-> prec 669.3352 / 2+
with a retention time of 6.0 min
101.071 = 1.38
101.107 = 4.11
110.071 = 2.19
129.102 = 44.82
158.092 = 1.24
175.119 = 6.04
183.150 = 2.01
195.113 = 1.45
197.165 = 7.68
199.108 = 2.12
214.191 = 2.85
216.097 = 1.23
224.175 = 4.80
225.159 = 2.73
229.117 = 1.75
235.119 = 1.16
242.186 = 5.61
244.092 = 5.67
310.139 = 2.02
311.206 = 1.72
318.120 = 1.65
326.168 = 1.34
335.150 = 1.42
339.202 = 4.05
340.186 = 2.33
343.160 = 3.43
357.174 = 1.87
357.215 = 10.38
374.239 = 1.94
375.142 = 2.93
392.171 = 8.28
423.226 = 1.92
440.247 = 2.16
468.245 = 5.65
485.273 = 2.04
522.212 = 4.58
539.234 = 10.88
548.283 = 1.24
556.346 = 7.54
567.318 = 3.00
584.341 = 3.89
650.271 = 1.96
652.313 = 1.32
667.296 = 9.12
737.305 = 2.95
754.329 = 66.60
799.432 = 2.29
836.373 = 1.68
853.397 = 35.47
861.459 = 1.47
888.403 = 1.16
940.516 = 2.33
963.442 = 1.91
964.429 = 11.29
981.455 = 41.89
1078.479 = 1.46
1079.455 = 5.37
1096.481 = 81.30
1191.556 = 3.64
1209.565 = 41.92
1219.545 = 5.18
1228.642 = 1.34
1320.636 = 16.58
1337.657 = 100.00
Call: KLDQVSQFGC[+57.0215]R [0.99]
Modified residues: carbamidomethylation on C10 | Formula: C56H92N18O18S | Calculated mass: 1336.6558 Da | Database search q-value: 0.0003 | Residues the ladder does not order: none
Matched peaks: imm. Q (101.071); a1 (101.107); y1-17 (158.092); y1 (175.119); a2 (214.191); internal-SQ (216.097); b2-18 (224.175); b2-17 (225.159); internal-LD (229.117); b2 (242.186); internal-DQ (244.092); y2-17 (318.120); y2 (335.150); b3-18 (339.202); b3-17 (340.186); internal-DQV (343.160); internal-LDQ (357.174); b3 (357.215); y3-17 (375.142); y3 (392.171); b4-17 (468.245); b4 (485.273); y4-17 (522.212); y4 (539.234); a5 (556.346); b5-17 (567.318); b5 (584.341); y5-17 (650.271); y5 (667.296); y6-17 (737.305); y6 (754.329); b7 (799.432); y7-17 (836.373); y7 (853.397); y8-18 (963.442); y8-17 (964.429); y8 (981.455); y9-18 (1078.479); y9-17 (1079.455); y9 (1096.481); y10-18 (1191.556); y10 (1209.565); precursor (1337.657)

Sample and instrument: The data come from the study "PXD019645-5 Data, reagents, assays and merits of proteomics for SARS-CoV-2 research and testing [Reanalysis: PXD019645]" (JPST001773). Cell lysate digested and fractionated offline (about 48 fractions); fractions analysed by LC-MS/MS on an Orbitrap Fusion Lumos, processed with MaxQuant. Enzyme used for proteolysis: trypsin. The experiment used Orbitrap Fusion Lumos as its mass spectrometer.